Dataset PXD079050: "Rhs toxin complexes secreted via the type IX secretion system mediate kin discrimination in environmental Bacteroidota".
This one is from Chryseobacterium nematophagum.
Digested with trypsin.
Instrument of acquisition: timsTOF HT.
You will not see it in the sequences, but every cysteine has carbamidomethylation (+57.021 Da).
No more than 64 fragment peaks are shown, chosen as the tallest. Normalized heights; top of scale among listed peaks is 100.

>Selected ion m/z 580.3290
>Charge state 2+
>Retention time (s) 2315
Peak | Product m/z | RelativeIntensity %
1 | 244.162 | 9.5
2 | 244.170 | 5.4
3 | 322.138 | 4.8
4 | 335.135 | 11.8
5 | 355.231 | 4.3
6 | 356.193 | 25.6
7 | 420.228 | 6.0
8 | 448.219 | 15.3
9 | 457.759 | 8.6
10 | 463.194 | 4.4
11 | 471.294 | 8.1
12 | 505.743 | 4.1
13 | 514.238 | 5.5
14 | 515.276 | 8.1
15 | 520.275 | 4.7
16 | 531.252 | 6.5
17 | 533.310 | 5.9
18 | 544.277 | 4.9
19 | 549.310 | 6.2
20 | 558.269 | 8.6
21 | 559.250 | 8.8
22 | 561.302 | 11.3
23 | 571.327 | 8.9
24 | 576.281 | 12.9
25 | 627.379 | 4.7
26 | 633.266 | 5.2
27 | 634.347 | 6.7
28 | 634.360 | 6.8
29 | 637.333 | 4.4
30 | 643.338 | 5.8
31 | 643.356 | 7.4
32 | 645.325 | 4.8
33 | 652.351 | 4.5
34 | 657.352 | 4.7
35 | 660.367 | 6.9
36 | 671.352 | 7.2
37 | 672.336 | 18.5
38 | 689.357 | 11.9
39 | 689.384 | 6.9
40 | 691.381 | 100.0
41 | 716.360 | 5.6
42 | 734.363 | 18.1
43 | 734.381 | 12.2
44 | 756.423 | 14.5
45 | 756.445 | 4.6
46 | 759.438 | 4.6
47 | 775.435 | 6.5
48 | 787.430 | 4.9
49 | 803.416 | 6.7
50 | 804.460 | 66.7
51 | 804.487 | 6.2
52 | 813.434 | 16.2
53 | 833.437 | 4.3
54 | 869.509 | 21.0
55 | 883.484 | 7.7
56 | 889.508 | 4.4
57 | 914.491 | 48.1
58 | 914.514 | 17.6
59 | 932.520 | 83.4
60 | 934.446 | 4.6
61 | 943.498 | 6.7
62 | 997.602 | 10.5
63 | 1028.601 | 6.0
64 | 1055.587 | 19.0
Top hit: NIQIGYNLPK
ID confidence: 99%
Mods: none; Molecular formula: C53H86N14O15; Precursor error: +3.2 ppm; Bond coverage: 7 of 9; Taxon: Chryseobacterium nematophagum; Observed mass: 1158.643 Da; Order taken from the database: N1-I2, P9-K10
Interpreted peaks:
| m/z | ion |
|---|---|
| 244.162 | y2 |
| 471.294 | y4 |
| 634.360 | y5 |
| 691.381 | y6 |
| 804.460 | y7 |
| 932.520 | y8 |
| 356.193 | b3 |
| 689.357 | b6 |
| 803.416 | b7 |
| 787.430 | y7-NH3 |
| 671.352 | b6-H2O |
| 672.336 | b6-NH3 |
| 571.327 | prec-H2O 2+ |
| 335.135 | int(GYN) |
| 448.219 | int(IGYN) |